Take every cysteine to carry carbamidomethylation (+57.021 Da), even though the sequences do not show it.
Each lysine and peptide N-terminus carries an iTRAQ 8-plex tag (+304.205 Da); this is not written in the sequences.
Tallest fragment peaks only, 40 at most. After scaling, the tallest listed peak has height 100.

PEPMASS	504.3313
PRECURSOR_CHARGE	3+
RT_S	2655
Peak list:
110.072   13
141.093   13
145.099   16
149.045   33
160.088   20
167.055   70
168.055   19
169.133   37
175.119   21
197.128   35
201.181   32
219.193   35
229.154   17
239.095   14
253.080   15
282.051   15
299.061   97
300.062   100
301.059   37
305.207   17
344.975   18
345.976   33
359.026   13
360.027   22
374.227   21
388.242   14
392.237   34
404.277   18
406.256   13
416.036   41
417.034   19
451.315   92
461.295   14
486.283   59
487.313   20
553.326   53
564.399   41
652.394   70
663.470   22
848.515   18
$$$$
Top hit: TFVPVVIK
Match confidence: 0.99
PTMs: only the fixed ones | Chemical formula: C59[13C]14H123N15[15N]2O16 | Calculated mass: 1509.9744 Da | Error: -1.5 ppm | Share of listed intensity explained: 24% | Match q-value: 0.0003 | Protein match: Mitochondrial import inner membrane translocase subunit TIM22 (C7M84_012507, A0A423SYV7) | Residues: 48-55 | Protein's organism: Penaeus vannamei | Measured neutral mass: 1509.972 Da | Order not fixed by the main ion series: P4-V5
Annotation: b_1 406.256; y_1 451.315; b_2 553.326; y_2 564.399; b_3 652.394; y_3 663.470; b_5 848.515

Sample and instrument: Sample: Penaeus vannamei. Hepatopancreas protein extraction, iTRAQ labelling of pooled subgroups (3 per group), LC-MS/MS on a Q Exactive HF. Experimental condition: material: hepatopancreas; treatment: white spot syndrome virus infection; time: 12 h post infection. The proteins had been digested by trypsin. Analysis was carried out on Q Exactive HF.